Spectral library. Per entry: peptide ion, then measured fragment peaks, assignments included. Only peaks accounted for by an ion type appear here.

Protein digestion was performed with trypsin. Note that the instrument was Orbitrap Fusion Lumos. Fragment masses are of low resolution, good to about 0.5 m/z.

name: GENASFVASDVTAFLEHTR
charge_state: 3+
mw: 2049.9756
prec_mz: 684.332
m_z: [159.10, 187.04, 301.12, 355.14, 372.16, 413.29, 441.26, 459.25, 542.28, 595.11, 629.39, 638.37, 655.45, 674.07, 678.55, 723.62, 797.21, 802.48, 840.65, 873.49, 875.94, 933.10, 974.53, 1073.64, 1188.65, 1275.70, 1346.73, 1445.90]
y: [11.6, 14.6, 15.9, 13.6, 11.8, 18.9, 12.1, 10.7, 26.3, 15.4, 14.8, 31.8, 29.3, 58.6, 13.8, 46.3, 30.7, 49.2, 39.8, 43.9, 18.8, 13.9, 100.0, 32.7, 40.3, 68.8, 67.0, 13.1]
annotation: ["a2+", "b2+", "b3+", "b4-NH3+", "b4+", "y3+", "b5-H2O+", "b5+", "y4+", "y10++", "y11-H2O++", "y11++", "y5+", "y12++", "prec-H2O+++", "y13++", "y14++", "y6+", "y15++", "y7+", "y16++", "y17++", "y8+", "y9+", "y10+", "y11+", "y12+", "y13+"]
Reliability: 99%

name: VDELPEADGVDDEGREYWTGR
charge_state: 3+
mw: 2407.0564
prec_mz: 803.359
m_z: [344.20, 457.28, 577.57, 635.13, 651.64, 770.60, 799.39, 828.19, 863.63, 928.13, 967.77, 976.71, 1024.58, 1033.18, 1097.82]
y: [9.0, 1.9, 3.5, 3.1, 8.3, 23.7, 2.2, 6.3, 13.0, 9.0, 11.6, 100.0, 2.0, 6.1, 4.7]
annotation: ["b3+", "b4+", "y9++", "y10++", "y17+++", "y13++ or y20+++", "b15++", "y14++", "y15++", "y16++", "y17-H2O++ or y7+", "y17++", "y8+", "y18++", "y19++"]
Reliability: 99%

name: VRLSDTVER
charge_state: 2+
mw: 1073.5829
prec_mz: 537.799
m_z: [175.15, 239.27, 256.23, 486.31, 488.53, 504.39, 528.60, 571.35, 619.38, 672.37, 706.38, 771.45, 819.40, 820.52, 900.51]
y: [37.4, 21.0, 16.2, 16.1, 16.8, 100.0, 41.7, 99.6, 12.9, 25.4, 32.6, 48.2, 99.9, 13.9, 99.1]
annotation: ["y1+", "b2-NH3+", "b2+", "y4-H2O+", "y8++", "y4+", "prec-H2O++", "b5+", "y5+", "b6+", "y6+", "b7+", "y7+", "y7+ M+1", "b8+"]
Reliability: 99%

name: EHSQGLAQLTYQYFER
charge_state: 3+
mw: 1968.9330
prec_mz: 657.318
m_z: [175.11, 267.20, 304.28, 362.38, 426.50, 451.29, 521.31, 524.46, 533.47, 539.30, 614.36, 615.45, 624.43, 634.43, 652.33, 695.44, 705.38, 723.40, 725.36, 742.41, 833.46, 851.41, 889.51, 905.46, 946.56, 964.58, 988.50, 1006.54, 1047.59, 1065.58, 1119.60, 1230.62, 1247.65]
y: [6.0, 5.5, 5.6, 9.9, 10.2, 13.6, 8.5, 12.1, 7.5, 11.8, 40.4, 5.5, 8.2, 15.8, 39.5, 5.0, 9.8, 35.2, 12.9, 54.9, 13.9, 62.3, 26.9, 89.0, 5.9, 15.1, 6.8, 100.0, 13.0, 7.9, 44.0, 7.2, 7.2]
annotation: ["y1+", "b2+", "y2+", "b7++", "b8++", "y3+", "b5-H2O+", "b10-H2O++", "b10++", "b5+", "y4+", "y4+ M+1", "y9++", "b6-H2O+", "b6+", "a7+", "b7-H2O+", "b7+", "y5-NH3+", "y5+", "b8-H2O+", "b8+", "b15-H2O++", "y6+", "b9-H2O+", "b9+", "y7-H2O+", "y7+", "b10-H2O+", "b10+", "y8+", "y9-NH3+", "y9+"]
Reliability: 98%

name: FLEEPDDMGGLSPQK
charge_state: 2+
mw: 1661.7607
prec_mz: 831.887
m_z: [233.24, 261.13, 372.22, 390.28, 459.27, 519.30, 572.58, 629.43, 668.37, 686.53, 817.52, 932.55, 1047.66, 1126.64, 1144.59, 1255.70, 1263.72, 1273.67, 1384.72, 1402.73]
y: [20.6, 16.2, 19.3, 10.7, 16.7, 6.7, 12.1, 9.2, 5.1, 17.0, 15.9, 13.2, 7.9, 7.2, 100.0, 9.5, 12.7, 19.0, 7.5, 24.8]
annotation: ["a2+", "b2+", "y3+ or b3-H2O+", "b3+", "y4+", "b4+", "y5+", "y6+", "y7-H2O+", "y7+", "y8+", "y9+", "y10+", "y11-H2O+", "y11+", "y12-H2O+", "a12+", "y12+", "y13-H2O+", "y13+"]
Reliability: 99%

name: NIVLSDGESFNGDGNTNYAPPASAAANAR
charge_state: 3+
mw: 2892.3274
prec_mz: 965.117
m_z: [200.20, 228.15, 327.28, 440.30, 463.42, 502.34, 573.31, 660.38, 731.33, 828.43, 898.52, 925.54, 996.59, 1062.60, 1159.68, 1273.69]
y: [4.9, 8.1, 10.0, 3.2, 37.5, 2.6, 3.9, 6.4, 5.0, 19.3, 3.6, 100.0, 20.6, 2.3, 6.5, 5.7]
annotation: ["a2+", "b2+", "b3+", "b4+", "y10++", "y5+", "y6+", "y7+", "y8+", "y9+ or b8+", "b9-NH3+", "y10+", "y11+", "b10+", "y12+", "y13+"]
Reliability: 99%